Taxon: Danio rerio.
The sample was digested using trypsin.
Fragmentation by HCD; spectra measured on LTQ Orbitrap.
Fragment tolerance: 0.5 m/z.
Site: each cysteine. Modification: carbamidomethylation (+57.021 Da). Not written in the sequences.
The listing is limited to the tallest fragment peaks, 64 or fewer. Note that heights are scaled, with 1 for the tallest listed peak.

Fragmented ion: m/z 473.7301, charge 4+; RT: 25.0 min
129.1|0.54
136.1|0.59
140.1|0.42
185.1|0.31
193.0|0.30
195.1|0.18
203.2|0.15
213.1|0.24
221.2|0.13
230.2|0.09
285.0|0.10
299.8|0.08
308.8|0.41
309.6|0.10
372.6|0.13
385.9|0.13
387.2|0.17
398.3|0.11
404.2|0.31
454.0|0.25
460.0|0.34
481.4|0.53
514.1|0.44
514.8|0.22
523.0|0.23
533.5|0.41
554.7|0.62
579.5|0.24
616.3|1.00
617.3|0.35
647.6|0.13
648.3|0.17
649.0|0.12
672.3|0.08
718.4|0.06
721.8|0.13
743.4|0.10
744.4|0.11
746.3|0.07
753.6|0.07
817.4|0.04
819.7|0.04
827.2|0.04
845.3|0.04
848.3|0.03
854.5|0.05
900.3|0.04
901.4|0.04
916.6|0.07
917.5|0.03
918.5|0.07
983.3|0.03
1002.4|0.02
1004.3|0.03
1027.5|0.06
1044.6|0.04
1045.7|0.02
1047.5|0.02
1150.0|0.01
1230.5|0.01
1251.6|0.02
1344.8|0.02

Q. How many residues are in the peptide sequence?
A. The peptide has 17 residues.

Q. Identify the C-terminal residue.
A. The residue is arginine (R).

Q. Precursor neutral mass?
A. By the relation M = (m/z − 1.00728) × 4, M is 1890.891 Da.

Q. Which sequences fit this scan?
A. ETGYM[Oxidation]HIQATKPDTAGR
P(correct): 99%

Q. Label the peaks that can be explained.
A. 616.3 = y6, 554.7 = y15³⁺ or b15³⁺, 136.1 = imm. Y, 481.4 = y13³⁺, 308.8 = y6²⁺, 617.3 = y6 iso1, 404.2 = y4, 213.1 = b2-H2O, 579.5 = y11²⁺, 523.0 = y10²⁺, 648.3 = y12²⁺, 387.2 = y4-NH3, 203.2 = a2, 721.8 = y13²⁺, 372.6 = y7²⁺, 744.4 = y7, 299.8 = b5²⁺ or y6-H2O²⁺, 916.6 = y9, 1027.5 = y10-NH3, 845.3 = y8, 1044.6 = y10, 917.5 = y9 iso1, 848.3 = b7, 1045.7 = y10 iso1, 1047.5 = b9